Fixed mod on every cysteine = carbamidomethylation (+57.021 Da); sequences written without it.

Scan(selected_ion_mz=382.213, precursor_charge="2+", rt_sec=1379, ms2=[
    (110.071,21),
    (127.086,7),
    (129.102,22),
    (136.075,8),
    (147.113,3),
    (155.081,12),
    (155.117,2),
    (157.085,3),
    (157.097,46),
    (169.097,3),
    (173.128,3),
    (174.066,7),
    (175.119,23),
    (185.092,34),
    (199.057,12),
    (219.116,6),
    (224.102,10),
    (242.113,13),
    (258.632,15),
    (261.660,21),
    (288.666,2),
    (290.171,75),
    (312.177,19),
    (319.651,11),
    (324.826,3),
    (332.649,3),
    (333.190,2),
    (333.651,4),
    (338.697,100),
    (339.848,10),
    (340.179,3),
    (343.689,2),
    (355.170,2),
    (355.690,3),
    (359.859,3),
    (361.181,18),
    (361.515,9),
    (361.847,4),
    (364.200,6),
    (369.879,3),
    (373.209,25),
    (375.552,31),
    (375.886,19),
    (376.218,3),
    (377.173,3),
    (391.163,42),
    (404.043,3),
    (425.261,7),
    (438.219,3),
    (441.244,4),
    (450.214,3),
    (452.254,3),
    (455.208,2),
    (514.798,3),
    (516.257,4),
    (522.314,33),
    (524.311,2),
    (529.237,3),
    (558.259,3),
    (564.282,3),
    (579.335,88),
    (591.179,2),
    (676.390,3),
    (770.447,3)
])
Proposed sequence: SPGPIHR (almost certain, 99%)
Modified residues: none; Cleavages seen: 6 of 6; From protein: Max dimerization protein 3 (MXD3, Q9BW11); Observed mass: 762.411 Da
Ion assignments:
y1	175.119
y2	312.177
y3	425.261
y4	522.314
y4(2+)	261.660
y5	579.335
y5(2+)	290.171
y6	676.390
y6(2+)	338.697
b2	185.092
b3	242.113
b5	452.254
b3-18	224.102
a2	157.097
parent-18(2+)	373.209
int(PG-28)	127.086
int(PG)	155.081
imm(H)	110.071

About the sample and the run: Material from Homo sapiens was analysed. Digestion: trypsin. Precursors were fragmented using HCD.